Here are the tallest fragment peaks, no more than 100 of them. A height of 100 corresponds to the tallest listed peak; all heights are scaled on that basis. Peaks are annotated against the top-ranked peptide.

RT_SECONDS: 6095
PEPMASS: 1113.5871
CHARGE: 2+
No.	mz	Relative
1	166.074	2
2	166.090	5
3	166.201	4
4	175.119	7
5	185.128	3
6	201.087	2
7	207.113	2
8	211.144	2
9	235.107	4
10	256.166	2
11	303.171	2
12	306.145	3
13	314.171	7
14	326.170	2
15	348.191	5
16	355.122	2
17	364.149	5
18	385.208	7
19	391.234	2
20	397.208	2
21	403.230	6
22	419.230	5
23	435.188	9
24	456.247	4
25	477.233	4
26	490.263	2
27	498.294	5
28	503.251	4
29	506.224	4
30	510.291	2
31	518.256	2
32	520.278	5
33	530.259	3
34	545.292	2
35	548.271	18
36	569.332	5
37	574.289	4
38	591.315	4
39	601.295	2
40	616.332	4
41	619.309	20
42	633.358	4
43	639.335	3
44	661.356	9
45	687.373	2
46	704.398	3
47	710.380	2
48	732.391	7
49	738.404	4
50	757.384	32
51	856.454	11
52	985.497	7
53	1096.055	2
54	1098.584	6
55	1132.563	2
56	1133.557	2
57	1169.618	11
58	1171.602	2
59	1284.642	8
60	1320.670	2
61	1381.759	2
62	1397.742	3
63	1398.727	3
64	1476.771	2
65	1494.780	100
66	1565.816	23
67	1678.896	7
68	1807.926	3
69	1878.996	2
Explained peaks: 175.119 y1 +R; 403.230 y3 +LD; 518.256 y4 +D; 757.384 y7 +PAA; 856.454 y8 +V; 985.497 y9 +E; 1098.584 y10 +L; 1169.618 y11 +A; 1284.642 y12 +D; 1397.742 y13 +L; 1494.780 y14 +P; 1565.816 y15 +A; 1678.896 y16 +L; 1807.926 y17 +E; 1878.996 y18 +A; 185.128 b2 +IA; 348.191 b3 +Y; 419.230 b4 +A; 548.271 b5 +E; 661.356 b6 +L; 732.391 b7 +A; 1476.771 y14-H2O; 530.259 b5-H2O; 391.234 a4; 520.278 a5; 633.358 a6; 704.398 a7; 201.087 int AE; 207.113 int AY-CO; 211.144 int PL; 235.107 int AY; 306.145 int AYA; 314.171 int AEL; 326.170 int PLD; 364.149 int YAE; 385.208 int AELA; 397.208 int APLD; 435.188 int AYAE; 477.233 int YAEL; 510.291 int PLDAL; 639.335 int PLDALE
First choice: IAYAELAPLDALEVPAADLDR, 99%
Calculated mass: 2225.1580 Da
Cleavages seen: 16 of 20
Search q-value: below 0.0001
Observed mass: 2225.160 Da
Stretches of unproven order: I1-A2, P15-A17, L19-D20

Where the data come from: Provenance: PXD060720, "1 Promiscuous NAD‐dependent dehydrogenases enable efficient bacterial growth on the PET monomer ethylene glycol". The sample is from Paracoccus denitrificans SD1. Conditions of this sample: material: cells. Digestion: trypsin. The instrument in this experiment was Orbitrap Exploris 480; ions were fragmented by HCD.